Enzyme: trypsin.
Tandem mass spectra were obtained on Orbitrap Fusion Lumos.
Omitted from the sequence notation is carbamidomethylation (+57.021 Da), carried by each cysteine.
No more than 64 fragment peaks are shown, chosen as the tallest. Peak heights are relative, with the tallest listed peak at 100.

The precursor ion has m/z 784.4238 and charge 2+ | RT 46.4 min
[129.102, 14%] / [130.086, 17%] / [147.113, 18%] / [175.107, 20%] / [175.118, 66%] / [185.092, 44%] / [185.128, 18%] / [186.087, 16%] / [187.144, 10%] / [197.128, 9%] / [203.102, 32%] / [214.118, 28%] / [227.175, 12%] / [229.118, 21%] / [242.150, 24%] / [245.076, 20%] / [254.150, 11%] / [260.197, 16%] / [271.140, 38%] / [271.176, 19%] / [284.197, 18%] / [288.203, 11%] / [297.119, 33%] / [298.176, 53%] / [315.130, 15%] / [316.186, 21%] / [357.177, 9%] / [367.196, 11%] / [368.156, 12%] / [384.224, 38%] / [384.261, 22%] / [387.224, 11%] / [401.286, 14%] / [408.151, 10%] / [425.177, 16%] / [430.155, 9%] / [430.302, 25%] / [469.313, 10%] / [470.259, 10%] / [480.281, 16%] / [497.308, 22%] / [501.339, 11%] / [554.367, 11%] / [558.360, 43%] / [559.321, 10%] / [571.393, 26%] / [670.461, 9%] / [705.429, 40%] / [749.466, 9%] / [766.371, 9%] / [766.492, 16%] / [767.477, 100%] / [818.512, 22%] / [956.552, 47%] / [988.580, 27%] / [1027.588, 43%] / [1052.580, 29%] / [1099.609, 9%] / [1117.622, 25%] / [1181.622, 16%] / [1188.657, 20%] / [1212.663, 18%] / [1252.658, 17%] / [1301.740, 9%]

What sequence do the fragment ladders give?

Precursor neutral mass is 1566.833 Da (m/z 784.4238, charge state 2+).

We read the y series from the C-terminus, starting from water plus a proton (19.018):
y1 147.113: +128.095 = K
y2 260.197: +113.084 = L/I
y4 430.302: +170.105 = maybe A + V, or G + L/I; order not shown
y5 501.339: +71.037 = A
y6 558.360: +57.021 = G
y7 705.429: +147.069 = F
y8 818.512: +113.083 = L/I
y10 1052.580: +234.068 = maybe M(+15.99) + S; order not shown
y11 1181.622: +129.042 = E
y12 1252.658: +71.036 = A
What remains between the final y ion and the whole peptide (MH+)? 315.18 = a gap (residues unknown)

b ladder, read from the N-terminal end, beginning with a proton (1.007):
b2 203.102: +202.095 = maybe A + M, or T + T; order not shown
b3 316.186: +113.084 = L/I
b4 387.224: +71.038 = A

Partial sequence: <202.095>LAE<234.068>LFGA<170.105>LK. Mass does not tell L from I, so L stands for either.

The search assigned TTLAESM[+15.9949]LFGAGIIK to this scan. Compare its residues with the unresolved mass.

202.095 Da is TT, whose residues add up to 202.095.
234.068 Da is SM[+15.9949], whose residues add up to 234.067.
170.105 Da is GI, whose residues add up to 170.106.
Peptide mass: 1566.833 Da (calculated).

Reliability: very strong, 99%
Fragment ions:
* 129.102 = y_1-H2O
* 130.086 = y_1-NH3
* 147.113 = y_1
* 175.107 = a_2
* 185.092 = b_2-H2O
* 186.087 = internal GAG
* 203.102 = b_2
* 242.150 = internal AGI
* 260.197 = y_2
* 284.197 = internal GII
* 298.176 = b_3-H2O
* 316.186 = b_3
* 387.224 = b_4
* 430.302 = y_4
* 501.339 = y_5
* 558.360 = y_6
* 705.429 = y_7
* 818.512 = y_8
* 988.580 = y_10-CH4SO
* 1052.580 = y_10
* 1117.622 = y_11-CH4SO
* 1181.622 = y_11
* 1188.657 = y_12-CH4SO
* 1252.658 = y_12
* 1301.740 = y_13-CH4SO